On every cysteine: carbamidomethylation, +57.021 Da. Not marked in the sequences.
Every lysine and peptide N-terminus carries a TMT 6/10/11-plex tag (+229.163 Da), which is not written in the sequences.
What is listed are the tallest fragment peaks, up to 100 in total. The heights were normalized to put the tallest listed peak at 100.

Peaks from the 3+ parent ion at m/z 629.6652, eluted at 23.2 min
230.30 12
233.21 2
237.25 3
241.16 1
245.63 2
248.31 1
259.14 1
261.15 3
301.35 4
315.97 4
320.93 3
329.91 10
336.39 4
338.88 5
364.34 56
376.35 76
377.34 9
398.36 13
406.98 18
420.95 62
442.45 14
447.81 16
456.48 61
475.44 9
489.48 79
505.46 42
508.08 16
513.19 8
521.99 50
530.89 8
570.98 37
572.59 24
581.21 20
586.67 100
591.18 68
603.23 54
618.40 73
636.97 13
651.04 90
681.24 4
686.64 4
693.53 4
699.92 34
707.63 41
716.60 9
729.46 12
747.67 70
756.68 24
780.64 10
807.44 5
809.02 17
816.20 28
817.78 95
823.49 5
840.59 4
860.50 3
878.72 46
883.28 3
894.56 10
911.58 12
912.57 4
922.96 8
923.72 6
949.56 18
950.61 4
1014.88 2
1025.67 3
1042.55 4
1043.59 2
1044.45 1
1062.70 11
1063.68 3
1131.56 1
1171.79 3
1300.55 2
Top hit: SRQGS[+79.9663]LAMEELK
P(correct): 65%
Also possible: S[+79.9663]RQGSLAMEELK (confidence 30%)
Neutral mass: 1885.974 Da
Annotation, assuming the first:
586.67,b(9)-H3PO4++
651.04,b(10)-H3PO4++
489.48,y(2)
376.35,y(1)
618.40,y(3)
747.67,y(4)
420.95,b(6)-H3PO4++
456.48,b(7)-H3PO4++
364.34,b(5)-H3PO4++
521.99,b(8)-H3PO4++
878.72,y(5)
505.46,b(7)++
707.63,b(11)-H3PO4++
570.98,b(8)++
699.92,b(10)++
756.68,b(11)++
949.56,y(6)
911.58,b(7)-H3PO4
729.46,y(4)-H2O
1062.70,y(7)
329.91,b(4)++
377.34,y(1) M+1
475.44,y(6)++
807.44,b(5)-H2O
301.35,b(3)++
950.61,y(6) M+1
840.59,b(6)-H3PO4
912.57,b(7)-H3PO4 M+1
1042.55,b(8)-H3PO4
237.25,b(2)++
1063.68,y(7) M+1
860.50,y(5)-H2O
1171.79,b(9)-H3PO4
1043.59,b(8)-H3PO4 M+1
1131.56,y(8)-H3PO4

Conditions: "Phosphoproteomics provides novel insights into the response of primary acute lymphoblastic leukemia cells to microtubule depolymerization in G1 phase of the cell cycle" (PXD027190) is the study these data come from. Derived from Homo sapiens. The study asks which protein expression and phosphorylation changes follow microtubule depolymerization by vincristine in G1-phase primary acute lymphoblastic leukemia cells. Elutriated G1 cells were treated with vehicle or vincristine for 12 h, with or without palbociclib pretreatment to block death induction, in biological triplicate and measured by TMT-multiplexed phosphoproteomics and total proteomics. Experimental condition: strain: ALL-5 primary acute lymphoblastic leukemia cells; material: cells (G1 phase, elutriated); health: acute lymphoblastic leukemia; medium: Iscove's Modified Dulbecco's Medium with supplements; extract: phosphopeptide enriched (TiO2 and Fe-NTA). Digested with trypsin. Acquisition instrument: Orbitrap Fusion Lumos. Fragments were measured at unit resolution, so match them within 0.5 m/z.